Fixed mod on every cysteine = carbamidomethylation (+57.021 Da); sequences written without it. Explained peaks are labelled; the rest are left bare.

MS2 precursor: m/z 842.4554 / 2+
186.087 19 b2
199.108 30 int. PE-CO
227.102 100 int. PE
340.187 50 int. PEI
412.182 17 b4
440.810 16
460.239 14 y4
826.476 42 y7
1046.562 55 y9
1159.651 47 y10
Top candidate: ANPEILGYPLRPSEK
Confidence in the match: probable, 90%
Also possible: none in contention
Formula: C76H122N20O23
Intensity explained: 96%
Cleavages seen: 6 of 14
Source protein: Amine oxidase (Lao1, A6JZK6)
Neutral mass: 1682.896 Da
Stretches of unproven order: A1-N2, P3-E4, G7-Y8, P9-R11, P12-K15

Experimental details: The sample material stems from Rattus norvegicus. Conditions of this sample: method: nanoLC-MS/MS, data-dependent acquisition, label-free. Protein cleavage by trypsin.